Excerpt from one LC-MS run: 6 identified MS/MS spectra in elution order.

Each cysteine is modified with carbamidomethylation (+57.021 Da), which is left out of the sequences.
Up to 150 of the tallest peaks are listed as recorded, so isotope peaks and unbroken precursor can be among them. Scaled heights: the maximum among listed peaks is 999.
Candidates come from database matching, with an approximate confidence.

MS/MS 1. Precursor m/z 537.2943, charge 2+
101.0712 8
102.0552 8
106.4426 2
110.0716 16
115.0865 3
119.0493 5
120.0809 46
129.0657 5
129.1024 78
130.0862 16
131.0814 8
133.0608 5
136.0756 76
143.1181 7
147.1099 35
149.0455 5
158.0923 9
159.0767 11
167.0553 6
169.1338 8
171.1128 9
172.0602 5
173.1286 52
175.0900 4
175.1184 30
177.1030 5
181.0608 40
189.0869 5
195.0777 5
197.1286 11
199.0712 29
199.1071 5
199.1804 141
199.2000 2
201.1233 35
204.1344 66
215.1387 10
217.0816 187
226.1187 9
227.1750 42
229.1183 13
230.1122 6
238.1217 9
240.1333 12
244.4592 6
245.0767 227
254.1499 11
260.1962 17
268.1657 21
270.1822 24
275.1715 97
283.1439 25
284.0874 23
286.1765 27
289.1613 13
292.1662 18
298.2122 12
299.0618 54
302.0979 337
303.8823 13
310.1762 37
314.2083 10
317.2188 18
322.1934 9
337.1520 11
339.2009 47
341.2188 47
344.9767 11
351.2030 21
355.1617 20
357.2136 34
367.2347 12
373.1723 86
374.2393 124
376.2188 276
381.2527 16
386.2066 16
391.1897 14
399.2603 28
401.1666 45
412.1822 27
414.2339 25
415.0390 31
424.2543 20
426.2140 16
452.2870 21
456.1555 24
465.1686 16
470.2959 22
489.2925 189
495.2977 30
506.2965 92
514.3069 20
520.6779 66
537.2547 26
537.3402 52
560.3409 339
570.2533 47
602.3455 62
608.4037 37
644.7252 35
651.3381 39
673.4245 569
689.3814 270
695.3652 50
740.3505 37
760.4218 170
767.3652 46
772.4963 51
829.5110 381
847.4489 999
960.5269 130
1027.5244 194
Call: DEGVLAITAGK
Confidence: 0.99
Calculated mass: 1072.5764 Da | Matched intensity: 42% | Bonds covered: 7 of 10 | Precursor neutral mass: 1072.574 Da | Order not fixed by the main ion series: D1-E2, A6-I7, G10-K11
Annotated peaks: imm(E) at 102.0552, y1-H2O at 129.1024, y1-NH3 at 130.0862, y2 at 204.1344, a2 at 217.0816, int(TAG) at 230.1122, b2 at 245.0767, int(AIT-H2O) at 268.1657, int(GVL) at 270.1822, y3 at 275.1715, b3-H2O at 284.0874, int(AIT) at 286.1765, int(LAI) at 298.2122, b3 at 302.0979, int(GVLA) at 341.2188, int(AITA) at 357.2136, a4 at 373.1723, y4 at 376.2188, int(LAIT) at 399.2603, b4 at 401.1666, y6 at 560.3409, y7 at 673.4245, y8 at 772.4963, y9 at 829.5110

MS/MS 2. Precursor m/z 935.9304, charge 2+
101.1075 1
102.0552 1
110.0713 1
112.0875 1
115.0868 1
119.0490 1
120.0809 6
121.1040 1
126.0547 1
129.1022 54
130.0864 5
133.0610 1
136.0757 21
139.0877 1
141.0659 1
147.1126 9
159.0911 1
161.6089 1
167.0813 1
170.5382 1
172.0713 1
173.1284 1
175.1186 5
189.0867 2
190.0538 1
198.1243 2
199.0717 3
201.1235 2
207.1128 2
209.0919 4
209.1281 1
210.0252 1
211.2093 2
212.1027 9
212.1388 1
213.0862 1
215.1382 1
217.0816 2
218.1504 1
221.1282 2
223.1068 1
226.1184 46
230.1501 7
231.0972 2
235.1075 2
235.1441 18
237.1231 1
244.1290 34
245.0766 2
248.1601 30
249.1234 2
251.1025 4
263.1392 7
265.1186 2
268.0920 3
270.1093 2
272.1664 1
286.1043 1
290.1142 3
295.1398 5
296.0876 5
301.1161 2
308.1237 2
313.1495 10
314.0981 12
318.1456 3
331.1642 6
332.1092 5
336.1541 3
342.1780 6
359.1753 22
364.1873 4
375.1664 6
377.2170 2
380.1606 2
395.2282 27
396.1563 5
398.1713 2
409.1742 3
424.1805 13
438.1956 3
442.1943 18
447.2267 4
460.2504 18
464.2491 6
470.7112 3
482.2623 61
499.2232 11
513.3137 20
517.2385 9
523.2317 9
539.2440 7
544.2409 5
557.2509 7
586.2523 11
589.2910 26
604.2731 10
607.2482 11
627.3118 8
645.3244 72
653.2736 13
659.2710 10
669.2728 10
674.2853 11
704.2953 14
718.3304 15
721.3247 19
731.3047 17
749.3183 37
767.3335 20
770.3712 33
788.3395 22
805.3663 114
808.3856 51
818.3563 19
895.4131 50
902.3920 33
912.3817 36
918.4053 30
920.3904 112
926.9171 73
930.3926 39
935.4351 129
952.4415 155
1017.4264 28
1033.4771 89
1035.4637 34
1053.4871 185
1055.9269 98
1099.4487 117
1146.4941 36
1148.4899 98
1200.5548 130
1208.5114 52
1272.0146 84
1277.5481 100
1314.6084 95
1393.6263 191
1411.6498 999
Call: ESDKPNFTGSYYSFTK
Confidence: 0.99
Calculated mass: 1869.8421 Da | Matched intensity: 61% | Bonds covered: 14 of 15 | Precursor neutral mass: 1869.846 Da | Order not fixed by the main ion series: E1-S2
Annotated peaks: imm(K) at 101.1075, a1 at 102.0552, imm(F) at 120.0809, y1-H2O at 129.1022, y1-NH3 at 130.0864, imm(Y) at 136.0757, y1 at 147.1126, a2 at 189.0867, b2-H2O at 199.0717, int(SF-CO) at 207.1128, int(PN) at 212.1027, b2 at 217.0816, int(FT-CO) at 221.1282, int(SY-CO) at 223.1068, y2-H2O at 230.1501, int(SF) at 235.1075, int(DK) at 244.1290, y2 at 248.1601, int(FT) at 249.1234, int(SY) at 251.1025, int(GSY-H2O) at 290.1142, int(GSY) at 308.1237, b3-H2O at 314.0981, int(SFT-H2O) at 318.1456, b3 at 332.1092, int(SFT) at 336.1541, y3-H2O at 377.2170, int(YSF-H2O) at 380.1606, y3 at 395.2282, int(YSF) at 398.1713, int(TGSY) at 409.1742, b4-H2O at 442.1943, y4-H2O at 464.2491, y4 at 482.2623, int(PNFTG) at 517.2385, b10-H2O++ at 523.2317, b5-H2O at 539.2440, b5 at 557.2509, int(PNFTGS) at 604.2731, y5-H2O at 627.3118, y5 at 645.3244, y13++ at 770.3712, y6 at 808.3856, b7 at 818.3563, y7 at 895.4131, b8-NH3 at 902.3920, prec-H2O++ at 926.9171, y8 at 952.4415, y9-H2O at 1035.4637, y9 at 1053.4871, y10 at 1200.5548, b11-H2O at 1208.5114, y11 at 1314.6084, y12-H2O at 1393.6263, y12 at 1411.6498

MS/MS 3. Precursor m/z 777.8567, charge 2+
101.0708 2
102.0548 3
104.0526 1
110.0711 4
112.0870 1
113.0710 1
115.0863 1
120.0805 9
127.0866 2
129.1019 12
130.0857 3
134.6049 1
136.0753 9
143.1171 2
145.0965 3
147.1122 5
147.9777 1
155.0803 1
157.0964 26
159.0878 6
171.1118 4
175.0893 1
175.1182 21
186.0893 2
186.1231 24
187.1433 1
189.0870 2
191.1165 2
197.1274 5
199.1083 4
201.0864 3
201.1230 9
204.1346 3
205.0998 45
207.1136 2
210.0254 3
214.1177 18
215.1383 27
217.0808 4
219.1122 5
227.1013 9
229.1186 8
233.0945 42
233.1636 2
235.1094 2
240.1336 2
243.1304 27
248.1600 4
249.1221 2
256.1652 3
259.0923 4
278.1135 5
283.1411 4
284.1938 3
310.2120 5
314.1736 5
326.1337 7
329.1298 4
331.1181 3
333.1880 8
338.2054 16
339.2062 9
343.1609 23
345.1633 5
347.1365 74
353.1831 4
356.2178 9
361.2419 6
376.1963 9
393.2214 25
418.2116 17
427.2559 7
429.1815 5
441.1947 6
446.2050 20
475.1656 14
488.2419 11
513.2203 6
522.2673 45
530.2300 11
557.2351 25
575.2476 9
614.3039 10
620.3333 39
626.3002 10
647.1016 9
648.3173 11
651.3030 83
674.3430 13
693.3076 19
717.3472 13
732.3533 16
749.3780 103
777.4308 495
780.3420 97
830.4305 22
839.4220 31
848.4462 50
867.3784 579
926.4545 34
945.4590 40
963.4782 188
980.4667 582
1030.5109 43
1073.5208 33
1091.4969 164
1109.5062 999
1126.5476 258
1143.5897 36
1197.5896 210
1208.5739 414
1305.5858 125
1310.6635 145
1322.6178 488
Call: TMNVEISEEEFAR
Confidence: 0.99
Calculated mass: 1553.7032 Da | Matched intensity: 65% | Bonds covered: 10 of 12 | Precursor neutral mass: 1553.699 Da | Order not fixed by the main ion series: T1-M2, F11-A12
Annotated peaks: imm(E) at 102.0548, imm(M) at 104.0526, imm(R-NH3) at 112.0870, imm(F) at 120.0805, y1 at 175.1182, int(NV-CO) at 186.1231, int(SE-CO) at 189.0870, int(FA-CO) at 191.1165, int(IS) at 201.1230, a2 at 205.0998, int(NV) at 214.1177, int(SE) at 217.0808, int(FA) at 219.1122, int(VE) at 229.1186, b2 at 233.0945, int(EE) at 259.0923, b3-H2O at 329.1298, int(NVE) at 343.1609, b3 at 347.1365, y3-NH3 at 376.1963, y3 at 393.2214, a4 at 418.2116, b4-NH3 at 429.1815, b4 at 446.2050, int(SEEE) at 475.1656, y4 at 522.2673, b5-H2O at 557.2351, b5 at 575.2476, y5 at 651.3030, y6 at 780.3420, y7 at 867.3784, y8 at 980.4667, y9-H2O at 1091.4969, y9 at 1109.5062, y10 at 1208.5739, y11-NH3 at 1305.5858, y11 at 1322.6178

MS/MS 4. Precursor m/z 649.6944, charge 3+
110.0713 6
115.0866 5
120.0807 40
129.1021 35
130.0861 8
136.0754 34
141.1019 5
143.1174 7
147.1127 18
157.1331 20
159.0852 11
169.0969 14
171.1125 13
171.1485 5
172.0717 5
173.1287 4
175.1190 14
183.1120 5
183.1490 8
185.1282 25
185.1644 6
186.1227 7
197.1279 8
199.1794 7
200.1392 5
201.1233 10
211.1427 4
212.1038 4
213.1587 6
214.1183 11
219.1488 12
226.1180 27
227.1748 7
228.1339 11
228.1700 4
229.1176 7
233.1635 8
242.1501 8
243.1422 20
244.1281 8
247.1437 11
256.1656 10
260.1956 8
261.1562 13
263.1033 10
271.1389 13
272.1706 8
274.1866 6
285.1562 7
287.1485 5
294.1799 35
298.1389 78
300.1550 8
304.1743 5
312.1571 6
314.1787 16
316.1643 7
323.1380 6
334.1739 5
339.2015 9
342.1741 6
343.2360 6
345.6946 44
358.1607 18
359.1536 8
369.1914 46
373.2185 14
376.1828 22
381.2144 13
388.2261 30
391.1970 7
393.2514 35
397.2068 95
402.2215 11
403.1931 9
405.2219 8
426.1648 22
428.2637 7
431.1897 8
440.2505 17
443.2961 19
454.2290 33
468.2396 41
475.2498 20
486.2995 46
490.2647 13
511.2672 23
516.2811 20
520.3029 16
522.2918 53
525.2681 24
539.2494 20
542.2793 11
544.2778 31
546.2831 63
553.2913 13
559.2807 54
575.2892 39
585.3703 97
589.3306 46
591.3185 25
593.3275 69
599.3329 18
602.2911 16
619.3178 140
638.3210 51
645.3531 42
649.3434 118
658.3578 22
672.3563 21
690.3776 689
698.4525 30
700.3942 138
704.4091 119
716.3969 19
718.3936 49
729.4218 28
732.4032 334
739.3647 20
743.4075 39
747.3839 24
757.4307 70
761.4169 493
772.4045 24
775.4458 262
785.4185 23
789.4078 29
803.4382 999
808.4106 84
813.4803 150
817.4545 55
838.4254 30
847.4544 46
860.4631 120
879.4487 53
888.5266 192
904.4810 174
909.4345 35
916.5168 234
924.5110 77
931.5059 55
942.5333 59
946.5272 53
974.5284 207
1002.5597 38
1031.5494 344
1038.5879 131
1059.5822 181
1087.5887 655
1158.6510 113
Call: FRDTVLALGGGVAPAEVFK
Confidence: 0.99
Calculated mass: 1946.0625 Da | Matched intensity: 63% | Bonds covered: 14 of 18 | Precursor neutral mass: 1946.061 Da | Order not fixed by the main ion series: F1-R2, D3-V5
Annotated peaks: imm(F) at 120.0807, y1-H2O at 129.1021, y1-NH3 at 130.0861, int(AP-CO) at 141.1019, int(LG-CO) at 143.1174, y1 at 147.1127, int(LA-CO) at 157.1331, int(AP) at 169.0969, int(LG) at 171.1125, int(GGG) at 172.0717, int(TV-CO) at 173.1287, int(TV-H2O) at 183.1120, int(LA) at 185.1282, int(VL-CO) at 185.1644, y3++ at 197.1279, int(TV) at 201.1233, int(VL) at 213.1587, int(GGV) at 214.1183, int(VF-CO) at 219.1488, int(LGG) at 228.1339, int(EV) at 229.1176, int(ALG) at 242.1501, int(VF) at 247.1437, int(GGGV) at 271.1389, int(LGGG) at 285.1562, b2-NH3 at 287.1485, y2 at 294.1799, int(PAE) at 298.1389, int(AEV) at 300.1550, b2 at 304.1743, int(VAPA) at 339.2015, y6++ at 345.6946, int(EVF) at 376.1828, y7++ at 381.2144, y3 at 393.2514, int(PAEV) at 397.2068, b7++ at 402.2215, y11++ at 516.2811, y4 at 522.2918, int(PAEVF) at 544.2778, y5 at 593.3275, y13-H2O++ at 599.3329, b5-NH3 at 602.2911, b5 at 619.3178, y6 at 690.3776, a6 at 704.4091, b6 at 732.4032, y7-H2O at 743.4075, y7 at 761.4169, a7 at 775.4458, b7 at 803.4382, a8 at 888.5266, b8 at 916.5168, y10 at 974.5284, y11 at 1031.5494, b11 at 1087.5887

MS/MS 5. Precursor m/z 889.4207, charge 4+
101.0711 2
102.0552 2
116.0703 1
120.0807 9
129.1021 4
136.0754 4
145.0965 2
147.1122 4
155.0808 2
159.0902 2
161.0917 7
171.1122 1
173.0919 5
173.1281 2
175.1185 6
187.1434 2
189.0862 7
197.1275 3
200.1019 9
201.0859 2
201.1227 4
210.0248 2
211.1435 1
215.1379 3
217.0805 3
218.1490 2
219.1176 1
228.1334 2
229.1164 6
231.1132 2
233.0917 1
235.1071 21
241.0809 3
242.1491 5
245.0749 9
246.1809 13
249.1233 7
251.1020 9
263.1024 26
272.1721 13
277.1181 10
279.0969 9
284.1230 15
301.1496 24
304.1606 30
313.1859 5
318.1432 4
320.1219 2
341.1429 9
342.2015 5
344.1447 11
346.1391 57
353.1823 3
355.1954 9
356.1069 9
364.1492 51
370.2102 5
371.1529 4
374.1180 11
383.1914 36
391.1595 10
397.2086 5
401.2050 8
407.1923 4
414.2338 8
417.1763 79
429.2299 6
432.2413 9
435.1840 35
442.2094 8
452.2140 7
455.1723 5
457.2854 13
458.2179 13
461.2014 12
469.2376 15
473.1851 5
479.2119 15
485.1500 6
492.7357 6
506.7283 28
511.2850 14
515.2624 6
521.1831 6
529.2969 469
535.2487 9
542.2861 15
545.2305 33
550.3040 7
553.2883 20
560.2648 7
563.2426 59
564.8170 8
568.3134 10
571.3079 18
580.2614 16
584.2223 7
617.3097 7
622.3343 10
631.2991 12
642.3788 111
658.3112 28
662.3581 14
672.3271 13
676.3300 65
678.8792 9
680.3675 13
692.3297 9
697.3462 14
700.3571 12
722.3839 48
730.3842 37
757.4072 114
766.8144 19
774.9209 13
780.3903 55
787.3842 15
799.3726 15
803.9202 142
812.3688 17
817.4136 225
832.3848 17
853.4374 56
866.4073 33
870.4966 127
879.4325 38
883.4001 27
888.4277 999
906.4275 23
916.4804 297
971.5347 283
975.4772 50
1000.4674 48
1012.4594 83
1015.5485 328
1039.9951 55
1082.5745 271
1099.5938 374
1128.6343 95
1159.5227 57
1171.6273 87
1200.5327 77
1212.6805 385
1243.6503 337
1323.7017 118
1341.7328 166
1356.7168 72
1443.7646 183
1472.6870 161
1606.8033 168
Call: TSPDQKVEDAEFEEDEVYSIDIVVSSGEGKPR
Confidence: 0.99
Calculated mass: 3553.6584 Da | Matched intensity: 29% | Bonds covered: 17 of 31 | Precursor neutral mass: 3553.654 Da | Order not fixed by the main ion series: T1-S2, P3-D9, A10-E11, F12-E13, D15-V17, S26-E28, G29-K30
Annotated peaks: imm(Q) at 101.0711, imm(E) at 102.0552, imm(F) at 120.0807, imm(Y) at 136.0754, a2 at 161.0917, y1 at 175.1185, b2 at 189.0862, y2 at 272.1721, int(PDQ) at 341.1429, int(IDI) at 342.2015, int(VED) at 344.1447, int(EED-H2O) at 356.1069, int(EED) at 374.1180, int(SIDI) at 429.2299, y4 at 457.2854, int(PDQK) at 469.2376, int(EDEV) at 473.1851, int(EVYS) at 479.2119, int(FEED) at 521.1831, y11++ at 564.8170, y5-H2O at 568.3134, y12++ at 622.3343, y13++ at 678.8792, int(PDQKVE) at 697.3462, y14++ at 722.3839, y7 at 730.3842, y15++ at 803.9202, y8 at 817.4136, y9 at 916.4804, y18++ at 975.4772, b9 at 1000.4674, y10 at 1015.5485, y19++ at 1039.9951, y11 at 1128.6343, b11 at 1200.5327, y12 at 1243.6503, y13 at 1356.7168, y14 at 1443.7646

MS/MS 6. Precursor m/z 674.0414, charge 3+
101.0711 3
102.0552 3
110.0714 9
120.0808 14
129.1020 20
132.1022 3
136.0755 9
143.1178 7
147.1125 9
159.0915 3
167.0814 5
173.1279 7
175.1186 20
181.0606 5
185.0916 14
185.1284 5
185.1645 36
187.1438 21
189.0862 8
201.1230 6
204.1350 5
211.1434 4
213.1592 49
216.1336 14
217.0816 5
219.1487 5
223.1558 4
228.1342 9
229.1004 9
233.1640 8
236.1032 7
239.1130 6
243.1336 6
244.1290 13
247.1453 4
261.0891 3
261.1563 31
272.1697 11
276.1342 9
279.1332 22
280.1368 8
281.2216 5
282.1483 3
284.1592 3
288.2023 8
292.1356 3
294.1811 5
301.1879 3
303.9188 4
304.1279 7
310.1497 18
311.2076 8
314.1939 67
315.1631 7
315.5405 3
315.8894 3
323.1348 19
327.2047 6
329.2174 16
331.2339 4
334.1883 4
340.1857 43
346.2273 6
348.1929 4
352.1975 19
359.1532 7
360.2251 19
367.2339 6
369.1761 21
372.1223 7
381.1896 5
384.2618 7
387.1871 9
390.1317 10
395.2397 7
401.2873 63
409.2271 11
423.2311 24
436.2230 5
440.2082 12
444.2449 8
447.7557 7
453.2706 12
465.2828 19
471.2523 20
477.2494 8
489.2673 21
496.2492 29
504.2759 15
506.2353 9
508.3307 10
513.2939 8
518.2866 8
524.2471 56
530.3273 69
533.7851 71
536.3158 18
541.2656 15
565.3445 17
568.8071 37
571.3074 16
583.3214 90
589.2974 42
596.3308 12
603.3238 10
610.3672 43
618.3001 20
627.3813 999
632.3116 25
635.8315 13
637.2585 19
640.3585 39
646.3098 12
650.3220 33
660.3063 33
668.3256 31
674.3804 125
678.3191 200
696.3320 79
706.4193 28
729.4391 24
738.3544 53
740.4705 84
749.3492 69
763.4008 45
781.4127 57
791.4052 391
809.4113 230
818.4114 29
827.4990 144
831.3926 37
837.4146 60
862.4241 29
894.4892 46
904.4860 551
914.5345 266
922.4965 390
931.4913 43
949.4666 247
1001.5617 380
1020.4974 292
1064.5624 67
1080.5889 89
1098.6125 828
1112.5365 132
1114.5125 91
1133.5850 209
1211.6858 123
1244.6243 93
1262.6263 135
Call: ESGLATHLLPSSSLPELIR
Confidence: 0.99
Calculated mass: 2019.1001 Da | Matched intensity: 64% | Bonds covered: 14 of 18 | Precursor neutral mass: 2019.102 Da | Order not fixed by the main ion series: E1-S2, G3-L4, A5-H7
Annotated peaks: a1 at 102.0552, imm(H) at 110.0714, int(PS-H2O) at 167.0814, int(SL-CO) at 173.1279, y1 at 175.1186, int(PS) at 185.0916, int(LA) at 185.1284, a2 at 189.0862, int(SL) at 201.1230, int(LP) at 211.1434, b2 at 217.0816, int(TH) at 239.1130, int(EL) at 243.1336, y2 at 288.2023, int(ATH) at 310.1497, y5++ at 314.1939, int(THL-H2O) at 334.1883, int(LPE) at 340.1857, int(THL) at 352.1975, int(PSSS) at 359.1532, b4-H2O at 369.1761, y3-NH3 at 384.2618, b4 at 387.1871, y3 at 401.2873, int(LATH) at 423.2311, b5-H2O at 440.2082, int(LPEL) at 453.2706, int(THLL) at 465.2828, y4-NH3 at 513.2939, y4 at 530.3273, b6-H2O at 541.2656, y5 at 627.3813, b7-H2O at 678.3191, b7 at 696.3320, y6 at 740.4705, b8-H2O at 791.4052, b8 at 809.4113, y7 at 827.4990, b9-H2O at 904.4860, y8 at 914.5345, b9 at 922.4965, y9 at 1001.5617, y10-H2O at 1080.5889, y10 at 1098.6125, y11 at 1211.6858, b13-H2O at 1262.6263
Likely co-fragmented peptide: GSVAVVVGGIAEM[Oxidation]YMQHPR/3 at m/z 673.00, with b3 at 244.1290, y2 at 272.1697, b4 at 315.1631, y3 at 409.2271, y5 at 668.3256, y6 at 831.3926

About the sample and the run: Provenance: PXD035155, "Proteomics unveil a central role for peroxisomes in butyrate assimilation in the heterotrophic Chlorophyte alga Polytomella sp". This one is from Polytomella sp. SAG 198.80. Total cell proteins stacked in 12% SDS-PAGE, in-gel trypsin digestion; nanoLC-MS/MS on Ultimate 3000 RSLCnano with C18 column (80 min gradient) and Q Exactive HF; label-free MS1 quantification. Enzymatic digestion was performed using trypsin. Acquisition was done on Q Exactive HF.